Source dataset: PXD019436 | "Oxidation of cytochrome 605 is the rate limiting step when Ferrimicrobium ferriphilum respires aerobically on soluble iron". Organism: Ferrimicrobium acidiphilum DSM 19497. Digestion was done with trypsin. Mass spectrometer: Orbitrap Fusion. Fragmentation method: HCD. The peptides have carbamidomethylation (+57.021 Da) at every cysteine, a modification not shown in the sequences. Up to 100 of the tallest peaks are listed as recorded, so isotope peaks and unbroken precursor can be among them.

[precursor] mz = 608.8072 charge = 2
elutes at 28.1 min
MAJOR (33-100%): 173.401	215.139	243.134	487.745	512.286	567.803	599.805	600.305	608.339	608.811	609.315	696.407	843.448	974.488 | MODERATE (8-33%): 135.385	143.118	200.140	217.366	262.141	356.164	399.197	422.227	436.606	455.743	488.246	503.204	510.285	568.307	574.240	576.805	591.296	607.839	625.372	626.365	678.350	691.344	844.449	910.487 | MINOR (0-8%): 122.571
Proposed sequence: ELMM[+15.9949]AILHDK
Confidence: 0.99
Alternative assignments: nothing close
Formula: C52H89N13O16S2; Theoretical neutral mass: 1215.5992 Da; Mass error: +0.6 ppm; Matched intensity: 71%; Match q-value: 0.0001; From protein: Glutathione-independent formaldehyde dehydrogenase (fdhA, A0A0D8FW21); Residues: 354-363; Precursor neutral mass: 1215.600 Da
Peak annotations: 608.811: prec++ | 599.805: prec-H2O++ | 487.745: y8++ | 600.305: prec-H2O++ isotope | 974.488: y8 | 512.286: y4 | 696.407: y6 | 243.134: b2 | 609.315: prec++ isotope | 215.139: a2 | 843.448: y7 | 399.197: y3 | 503.204: b4-H2O | 625.372: y5 | 574.240: b5-H2O | 422.227: y7++ | 488.246: y8++ isotope | 910.487: y8-CH4SO | 844.449: y7 isotope | 356.164: b3-H2O | 262.141: y2